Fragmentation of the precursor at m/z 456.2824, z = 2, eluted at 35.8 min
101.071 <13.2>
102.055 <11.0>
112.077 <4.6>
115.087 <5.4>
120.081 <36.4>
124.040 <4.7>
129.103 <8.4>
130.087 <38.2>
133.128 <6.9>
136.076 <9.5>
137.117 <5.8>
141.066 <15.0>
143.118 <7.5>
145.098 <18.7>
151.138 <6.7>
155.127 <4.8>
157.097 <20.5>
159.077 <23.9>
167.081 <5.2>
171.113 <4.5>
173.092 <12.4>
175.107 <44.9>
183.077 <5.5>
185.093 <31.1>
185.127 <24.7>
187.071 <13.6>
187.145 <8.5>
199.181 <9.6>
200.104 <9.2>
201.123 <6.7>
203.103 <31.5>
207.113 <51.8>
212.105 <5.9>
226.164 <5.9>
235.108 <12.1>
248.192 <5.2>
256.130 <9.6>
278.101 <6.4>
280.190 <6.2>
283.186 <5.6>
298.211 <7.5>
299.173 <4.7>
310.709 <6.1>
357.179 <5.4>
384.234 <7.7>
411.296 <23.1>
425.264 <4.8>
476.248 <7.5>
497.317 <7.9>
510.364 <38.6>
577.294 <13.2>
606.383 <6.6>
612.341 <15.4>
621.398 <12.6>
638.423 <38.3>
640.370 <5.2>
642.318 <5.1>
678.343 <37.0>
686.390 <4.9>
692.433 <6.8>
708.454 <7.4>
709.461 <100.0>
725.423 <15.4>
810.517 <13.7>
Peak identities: y1 at 185.127; y2 at 298.211; y3 at 411.296; y4 at 510.364; y5 at 638.423; y6 at 709.461; b2 at 203.103; y5-NH3 at 621.398; y6-NH3 at 692.433; b2-H2O at 185.093; b3-H2O at 256.130; a2 at 175.107; int. TA-CO at 145.098; int. TA at 173.092; int. AQ at 200.104; int. AQV at 299.173; Imm-Q at 101.071
Proposed sequence: TTAQVLIR[+10.0083]
ID confidence: almost certain, 99%
Runners-up: none close
PTMs: a heavy SILAC label on R8
Formula: C33[13C]6H72N8[15N]4O12
Theoretical neutral mass: 910.5475 Da
Order not shown by the fragments: none

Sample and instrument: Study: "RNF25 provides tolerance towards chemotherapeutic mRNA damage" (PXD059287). This one is from Homo sapiens. Recorded for this sample: strain: HAP1; material: cells; dose: 5 µM; time: 4 hours; extract: diGly (ubiquitin remnant) peptide enrichment. The protein sample was treated with trypsin for digestion. Fragmentation by HCD; spectra measured on Q Exactive Plus.